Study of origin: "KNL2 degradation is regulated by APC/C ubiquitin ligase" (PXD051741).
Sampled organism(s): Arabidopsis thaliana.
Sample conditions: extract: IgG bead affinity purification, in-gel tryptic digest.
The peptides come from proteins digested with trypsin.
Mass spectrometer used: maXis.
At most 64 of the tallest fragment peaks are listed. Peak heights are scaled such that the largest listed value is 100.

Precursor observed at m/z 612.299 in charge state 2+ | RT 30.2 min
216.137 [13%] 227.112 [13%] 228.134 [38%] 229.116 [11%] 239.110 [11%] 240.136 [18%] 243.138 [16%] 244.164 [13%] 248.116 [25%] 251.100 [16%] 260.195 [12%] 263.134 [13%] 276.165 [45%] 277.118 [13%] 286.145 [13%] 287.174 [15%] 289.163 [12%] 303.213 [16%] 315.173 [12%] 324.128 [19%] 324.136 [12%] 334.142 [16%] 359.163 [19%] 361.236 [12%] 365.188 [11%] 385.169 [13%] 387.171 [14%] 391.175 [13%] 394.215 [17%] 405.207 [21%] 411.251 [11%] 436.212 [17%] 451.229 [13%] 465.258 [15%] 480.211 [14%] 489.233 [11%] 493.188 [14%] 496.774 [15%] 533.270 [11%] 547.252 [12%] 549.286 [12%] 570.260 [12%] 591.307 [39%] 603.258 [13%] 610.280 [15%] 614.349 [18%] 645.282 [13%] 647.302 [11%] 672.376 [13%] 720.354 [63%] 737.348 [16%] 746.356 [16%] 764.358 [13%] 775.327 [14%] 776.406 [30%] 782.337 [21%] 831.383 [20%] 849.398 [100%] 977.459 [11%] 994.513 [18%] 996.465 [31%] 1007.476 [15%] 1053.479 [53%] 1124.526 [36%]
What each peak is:
228.134,b3+
276.165,y2+
334.142,internal GFE
405.207,y3+
591.307,y5+
720.354,y6+
831.383,y7-H2O+
849.398,y7+
996.465,y8+
1053.479,y9+
1124.526,y10+
Candidates:
- VAGFEESVETR (99%)
PTMs: none; Molecular formula: C52H82N14O20; Measured neutral mass: 1222.583 Da; Residues the ladder does not order: S7-V8, T10-R11